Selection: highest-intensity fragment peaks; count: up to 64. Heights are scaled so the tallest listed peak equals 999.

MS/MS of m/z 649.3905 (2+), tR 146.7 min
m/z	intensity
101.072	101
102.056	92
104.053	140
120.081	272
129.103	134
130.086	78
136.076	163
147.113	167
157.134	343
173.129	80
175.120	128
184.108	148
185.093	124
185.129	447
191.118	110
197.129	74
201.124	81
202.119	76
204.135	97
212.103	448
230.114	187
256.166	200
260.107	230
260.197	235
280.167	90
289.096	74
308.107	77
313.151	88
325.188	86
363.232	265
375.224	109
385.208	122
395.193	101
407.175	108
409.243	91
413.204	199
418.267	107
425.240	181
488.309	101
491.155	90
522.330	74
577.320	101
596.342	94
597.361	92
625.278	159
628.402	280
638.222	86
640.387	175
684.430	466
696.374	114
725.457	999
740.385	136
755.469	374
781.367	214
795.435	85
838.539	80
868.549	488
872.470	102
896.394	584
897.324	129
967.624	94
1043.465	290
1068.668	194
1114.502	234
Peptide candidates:
- QTTVLAPVIDLK, 99%
Modified residues: none; Theoretical neutral mass: 1296.7653 Da; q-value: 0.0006; Taxon: Gallus gallus
Marked peaks: 101.072 -> a1, 129.103 -> y1-H2O, 130.086 -> y1-NH3, 147.113 -> y1, 202.119 -> a2, 212.103 -> b2-H2O, 230.114 -> b2, 260.197 -> y2, 313.151 -> b3-H2O, 375.224 -> y3, 413.204 -> b4-NH3, 425.240 -> internal PVID, 488.309 -> y4, 596.342 -> b6-H2O, 640.387 -> precursor-H2O^2, 684.430 -> y6, 755.469 -> y7, 868.549 -> y8, 967.624 -> y9, 1068.668 -> y10
Likely co-fragmented peptide: MQFC(cam)QSDPNLPPLTIGK [z=3] - 204.135 -> y2, 260.107 -> b2, 407.175 -> b3, 418.267 -> y4, 628.402 -> y6, 725.457 -> y7, 838.539 -> y8, 897.324 -> b7

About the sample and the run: Conditions of this sample: organism: Gallus gallus; fraction: high-pH fraction 7. The proteins had been digested by trypsin. Run on Q Exactive, fragmented with HCD.